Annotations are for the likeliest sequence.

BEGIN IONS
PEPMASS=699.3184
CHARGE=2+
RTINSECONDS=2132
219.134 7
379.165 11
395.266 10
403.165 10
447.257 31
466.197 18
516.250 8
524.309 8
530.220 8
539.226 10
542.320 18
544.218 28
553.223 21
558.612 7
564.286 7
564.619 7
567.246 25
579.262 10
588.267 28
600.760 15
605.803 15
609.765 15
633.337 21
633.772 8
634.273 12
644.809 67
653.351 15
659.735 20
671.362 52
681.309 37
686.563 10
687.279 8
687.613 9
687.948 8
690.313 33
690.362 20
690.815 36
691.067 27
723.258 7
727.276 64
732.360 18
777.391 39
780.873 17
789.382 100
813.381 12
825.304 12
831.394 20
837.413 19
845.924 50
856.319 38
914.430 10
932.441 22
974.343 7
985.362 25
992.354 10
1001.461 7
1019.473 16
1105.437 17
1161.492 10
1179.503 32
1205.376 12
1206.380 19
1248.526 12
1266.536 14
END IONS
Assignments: y2 (219.134), y3 (379.165), y4 (466.197), y5 (567.246), y6 (727.276), y7 (856.319), y8 (985.362), b5 (542.320), b6 (671.362), b7 (831.394), b8 (932.441), b9 (1019.473), b10 (1179.503), b11 (1266.536), b4-H2O (395.266), b5-H2O (524.309), b6-H2O (653.351), b7-H2O (813.381), b8-H2O (914.430), b9-H2O (1001.461), b10-H2O (1161.492), b11-H2O (1248.526), parent-H2O++ (690.313), parent-H2O++ isotope (690.815)
Assignment: LLSVEEC[Carbamidomethyl]TSC[Carbamidomethyl]SI 0.99
Modifications: carbamidomethylation on C7 and carbamidomethylation on C10
Theoretical neutral mass: 1396.6214 Da
Mass error: +0.6 ppm
Bonds covered: 8 of 11
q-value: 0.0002
Observed mass: 1396.622 Da

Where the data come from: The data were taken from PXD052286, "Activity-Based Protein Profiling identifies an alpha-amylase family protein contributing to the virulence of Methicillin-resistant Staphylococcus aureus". The sample is from Staphylococcus aureus. Sample conditions: strain: USA300 JE2; material: cells; medium: tryptic soy agar with 100 mM MgCl2; time: 24 h growth; extract: streptavidin enrichment of probe-labelled proteins. The protease used was trypsin. Instrument used: LTQ Orbitrap. Fragmentation used: CID.